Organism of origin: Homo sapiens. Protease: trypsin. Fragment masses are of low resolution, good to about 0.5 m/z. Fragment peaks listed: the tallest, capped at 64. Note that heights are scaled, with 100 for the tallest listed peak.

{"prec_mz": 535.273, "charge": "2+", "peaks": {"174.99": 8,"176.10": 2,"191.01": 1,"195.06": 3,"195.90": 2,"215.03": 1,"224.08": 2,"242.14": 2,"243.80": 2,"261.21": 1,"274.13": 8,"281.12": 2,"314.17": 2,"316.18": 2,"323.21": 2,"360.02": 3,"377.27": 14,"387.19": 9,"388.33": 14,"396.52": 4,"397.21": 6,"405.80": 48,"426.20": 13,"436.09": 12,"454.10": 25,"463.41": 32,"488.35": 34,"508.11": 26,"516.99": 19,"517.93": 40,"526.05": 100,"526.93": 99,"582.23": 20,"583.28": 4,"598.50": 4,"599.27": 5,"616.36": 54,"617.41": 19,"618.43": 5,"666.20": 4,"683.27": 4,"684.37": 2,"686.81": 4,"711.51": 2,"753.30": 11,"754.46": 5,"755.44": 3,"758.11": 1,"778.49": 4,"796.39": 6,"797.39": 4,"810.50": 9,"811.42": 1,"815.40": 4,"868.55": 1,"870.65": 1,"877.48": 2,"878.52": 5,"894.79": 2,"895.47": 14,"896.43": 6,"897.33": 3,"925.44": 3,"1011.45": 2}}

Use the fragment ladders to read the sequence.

Precursor m/z = 535.273, charge = 2+, neutral mass = 1068.531 Da.

y ladder as read from the C-terminus, with water plus a proton (19.018) as the base:
y1 174.99: +155.97 = R
y2 274.13: +99.14 = V
y3 387.19: +113.06 = L/I
y4 488.35: +101.16 = T
y5 616.36: +128.01 = K/Q
y6 753.30: +136.94 = H
y7 810.50: +57.20 = G
y8 925.44: +114.94 = D
Interval from the last y ion to the full peptide (MH+): 144.10 = maybe G + S; order not shown

b series, N-terminal end first, starting from the mass of a proton (1.007):
b 454.10: +453.09 = a gap that this step does not resolve
b 582.23: +128.13 = K/Q
b 683.27: +101.04 = T
b 796.39: +113.12 = L/I
b 895.47: +99.08 = V
From the last b ion to the whole peptide (MH+, less water): 156.06 = R

Reading, N- to C-terminus: (144.10 Da)DGH(K/Q)TLVR (unresolved stretches are given as masses). L is written for L/I.

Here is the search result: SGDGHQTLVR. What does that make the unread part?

The gap of 144.10 is SG, calculated 144.053.
Calculated mass 1068.531 Da; observed 1068.531 Da.

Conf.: 99%
Ions assigned: 174.99 (y1); 242.14 (b3-H2O); 274.13 (y2); 377.27 (y6²⁺); 387.19 (y3); 405.80 (y7²⁺); 426.20 (a5); 436.09 (b5-H2O); 454.10 (b5); 463.41 (y8²⁺); 488.35 (y4); 526.05 (p-H2O²⁺); 582.23 (b6); 583.28 (b6+i); 599.27 (y5-NH3); 616.36 (y5); 617.41 (y5+i); 666.20 (b7-NH3); 683.27 (b7); 684.37 (b7+i); 753.30 (y6); 754.46 (y6+i); 778.49 (b8-H2O); 796.39 (b8); 797.39 (b8+i); 810.50 (y7); 811.42 (y7+i); 877.48 (b9-H2O); 878.52 (b9-NH3); 895.47 (b9); 896.43 (b9+i); 925.44 (y8)